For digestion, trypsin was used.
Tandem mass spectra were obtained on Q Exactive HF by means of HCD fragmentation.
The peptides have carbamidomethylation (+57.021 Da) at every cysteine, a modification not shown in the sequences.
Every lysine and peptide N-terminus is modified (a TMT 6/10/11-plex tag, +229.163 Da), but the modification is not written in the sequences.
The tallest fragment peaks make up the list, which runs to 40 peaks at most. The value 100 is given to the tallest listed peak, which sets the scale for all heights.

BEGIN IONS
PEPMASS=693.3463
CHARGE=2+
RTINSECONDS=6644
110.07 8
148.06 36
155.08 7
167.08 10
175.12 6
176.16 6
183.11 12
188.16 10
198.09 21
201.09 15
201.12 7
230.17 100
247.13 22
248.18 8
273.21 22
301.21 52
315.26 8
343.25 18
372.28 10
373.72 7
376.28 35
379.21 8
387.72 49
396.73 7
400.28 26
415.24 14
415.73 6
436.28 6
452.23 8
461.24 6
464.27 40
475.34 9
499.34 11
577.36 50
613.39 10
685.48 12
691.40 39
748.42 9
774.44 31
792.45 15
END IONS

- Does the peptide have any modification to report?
  Yes, list oxidation on M6.

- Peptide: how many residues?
  10 residues in total.

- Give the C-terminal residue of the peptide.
  Residue: glutamate (E).

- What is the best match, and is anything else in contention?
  {"AYLNTM[+15.9949]AEVE": "firm, 99%"}

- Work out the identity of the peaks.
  {"cleaved tag": 230.17, "b1": 301.21, "b3": 577.36, "b2": 464.27, "b4": 691.40, "y1": 148.06, "b5-H2O": 774.44, "y2": 247.13, "a1": 273.21, "b5": 792.45, "int(AE)": 201.09, "a2": 436.28}

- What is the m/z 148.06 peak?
  You are looking at y1 at m/z 148.06, which corresponds to the last residue (E), charge 1+.